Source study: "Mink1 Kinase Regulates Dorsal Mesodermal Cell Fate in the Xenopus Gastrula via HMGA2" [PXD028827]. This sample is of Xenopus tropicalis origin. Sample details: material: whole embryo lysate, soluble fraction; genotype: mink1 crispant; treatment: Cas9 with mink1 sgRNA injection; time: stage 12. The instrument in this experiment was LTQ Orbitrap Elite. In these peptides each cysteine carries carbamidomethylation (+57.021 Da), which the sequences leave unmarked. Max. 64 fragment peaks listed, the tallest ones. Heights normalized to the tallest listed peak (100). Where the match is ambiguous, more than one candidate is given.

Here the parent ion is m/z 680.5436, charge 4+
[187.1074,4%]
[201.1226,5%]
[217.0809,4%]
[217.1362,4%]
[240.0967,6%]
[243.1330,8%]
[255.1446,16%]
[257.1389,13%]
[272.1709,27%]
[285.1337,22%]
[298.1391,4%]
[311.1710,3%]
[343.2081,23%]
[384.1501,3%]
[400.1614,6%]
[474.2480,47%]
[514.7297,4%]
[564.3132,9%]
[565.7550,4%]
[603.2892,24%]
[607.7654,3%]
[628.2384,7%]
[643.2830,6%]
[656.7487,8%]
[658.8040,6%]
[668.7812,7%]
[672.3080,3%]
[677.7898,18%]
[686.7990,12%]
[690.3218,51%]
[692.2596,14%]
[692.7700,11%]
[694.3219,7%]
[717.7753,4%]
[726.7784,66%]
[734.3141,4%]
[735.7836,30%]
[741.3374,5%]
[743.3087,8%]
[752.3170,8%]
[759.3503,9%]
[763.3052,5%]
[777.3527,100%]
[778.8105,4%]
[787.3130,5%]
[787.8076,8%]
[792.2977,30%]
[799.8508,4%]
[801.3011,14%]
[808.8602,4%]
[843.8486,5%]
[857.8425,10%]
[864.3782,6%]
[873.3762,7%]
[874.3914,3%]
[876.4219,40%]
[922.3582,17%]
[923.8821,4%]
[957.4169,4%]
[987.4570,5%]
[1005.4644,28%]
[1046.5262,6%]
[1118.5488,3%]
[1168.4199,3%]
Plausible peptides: {"HFDS[Phospho]TGRSSAEGASMIEVSSEMAPR": "35%", "HFDSTGRSS[Phospho]AEGASMIEVSSEMAPR": "25%", "HFDSTGRS[Phospho]SAEGASMIEVSSEMAPR": "25%", "HFDST[Phospho]GRSSAEGASMIEVSSEMAPR": "10%"}
Positional isomers that this scan does not fully resolve.
Peak assignments for the first candidate: 777.3527 y7 | 726.7784 b14-H2O 2+ | 690.3218 y6 | 474.2480 y4 | 876.4219 y8 | 792.2977 b15-H2O 2+ | 735.7836 b14 2+ | 1005.4644 y9 | 272.1709 y2 | 603.2892 y5 | 343.2081 y3 | 285.1337 b2 | 922.3582 b17 2+ | 255.1446 y2-NH3 | 801.3011 b15 2+ | 257.1389 a2 | 686.7990 b14-H3PO4 2+ | 857.8425 b16 2+ | 759.3503 y7-H2O | 656.7487 b12 2+ | 752.3170 b15-H3PO4 2+ | 243.1330 int. IE | 873.3762 b17-H3PO4 2+ | 628.2384 b11 2+ | 643.2830 b13-H3PO4 2+ | 400.1614 b3 | 987.4570 y9-H2O | 187.1074 int. VS | 957.4169 b9-H3PO4 | 217.0809 int. SE | 514.7297 b10-H3PO4 2+ | 808.8602 b16-H3PO4 2+ | 607.7654 b12-H3PO4 2+ | 1118.5488 y10 | 672.3080 y6-H2O